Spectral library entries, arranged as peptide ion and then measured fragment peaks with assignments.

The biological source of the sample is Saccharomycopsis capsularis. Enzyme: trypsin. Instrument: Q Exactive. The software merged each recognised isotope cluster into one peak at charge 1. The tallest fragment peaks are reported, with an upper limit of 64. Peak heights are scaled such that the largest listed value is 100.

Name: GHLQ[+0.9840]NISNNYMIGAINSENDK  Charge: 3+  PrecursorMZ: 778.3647
(104.053, 23) "M immonium"
(110.071, 6) "H immonium"
(119.049, 7)
(129.102, 10) "y1-H2O"
(130.086, 5) "y1-NH3"
(136.075, 100) "Y immonium"
(147.112, 7) "y1"
(167.092, 7) "a2"
(171.112, 10) "int IG"
(178.060, 7)
(184.070, 5) "int SN-H2O"
(195.087, 32) "b2"
(200.138, 6) "int NI-CO"
(202.081, 13) "int SN"
(212.066, 6)
(217.136, 11)
(228.133, 6) "int NI"
(229.092, 7) "int NN"
(242.149, 10) "int IGA"
(250.117, 5)
(262.139, 9) "y2"
(299.098, 5)
(302.152, 4) "int MIG"
(308.170, 15) "b3"
(316.125, 8) "int SNN"
(357.174, 7) "int LQ[+0.9840]N"
(359.155, 6) "y3-NH3"
(373.188, 3) "int MIGA"
(376.182, 20) "y3"
(392.152, 4) "int NNY"
(434.166, 3)
(437.211, 7) "b4"
(479.184, 5) "int SNNY"
(487.214, 4) "y4-H2O"
(505.222, 8) "y4"
(540.737, 4)
(551.254, 16) "b5"
(555.238, 4)
(557.763, 3)
(563.244, 8) "b10-NH3²⁺"
(592.253, 27) "y5"
(636.340, 3) "a6"
(664.336, 29) "b6"
(689.271, 13) "y6-NH3"
(706.296, 34) "y6"
(707.286, 21)
(733.352, 5) "b7-H2O"
(782.375, 4)
(819.374, 32) "y7"
(865.403, 5) "b8"
(890.416, 10) "y8"
(891.403, 5)
(930.407, 4) "y9-NH3"
(947.434, 92) "y9"
(962.431, 8) "b9-NH3"
(979.452, 52) "b9"
(1060.519, 39) "y10"
(1097.491, 13)
(1107.473, 9)
(1125.470, 4)
(1142.512, 59) "b10"
(1191.547, 11) "y11"
(1256.533, 5) "b11-NH3"
(1273.531, 11)
Match probability: 90%
Could also be: GHLQN[+0.9840]ISNNYMIGAINSENDK - 10%